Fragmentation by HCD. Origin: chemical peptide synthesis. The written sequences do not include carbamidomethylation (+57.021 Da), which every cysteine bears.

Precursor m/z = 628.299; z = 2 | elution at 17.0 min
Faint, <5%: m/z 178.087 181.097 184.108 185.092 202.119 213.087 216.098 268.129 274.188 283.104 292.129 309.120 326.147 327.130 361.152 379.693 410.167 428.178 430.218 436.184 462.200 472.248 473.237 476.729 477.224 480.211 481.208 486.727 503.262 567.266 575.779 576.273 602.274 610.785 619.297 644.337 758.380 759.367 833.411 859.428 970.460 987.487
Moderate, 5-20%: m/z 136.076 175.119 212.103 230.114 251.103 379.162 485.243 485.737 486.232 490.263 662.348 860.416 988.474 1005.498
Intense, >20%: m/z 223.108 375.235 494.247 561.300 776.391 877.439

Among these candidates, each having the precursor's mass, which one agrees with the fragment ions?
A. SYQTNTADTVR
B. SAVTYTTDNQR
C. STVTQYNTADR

SYQTNTADTVR, labeled A.

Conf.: high, 99%
Fragment ions: 136.076 imm. Y, 175.119 y1, 202.119 int QT-CO, 212.103 int QT-H2O, 216.098 int TN, 223.108 a2, 230.114 int QT, 251.103 b2, 274.188 y2, 292.129 int YQ, 361.152 b3-H2O, 375.235 y3, 379.162 b3, 379.693 y7-H2O²⁺, 430.218 y8-H2O²⁺, 462.200 b4-H2O, 472.248 y4-H2O, 473.237 y4-NH3, 480.211 b4, 490.263 y4, 494.247 y9-H2O²⁺, 561.300 y5, 575.779 y10-H2O²⁺, 576.273 y10-NH3²⁺, 619.297 precursor-H2O²⁺, 644.337 y6-H2O, 662.348 y6, 758.380 y7-H2O, 759.367 y7-NH3, 776.391 y7, 859.428 y8-H2O, 860.416 y8-NH3, 877.439 y8, 987.487 y9-H2O, 988.474 y9-NH3, 1005.498 y9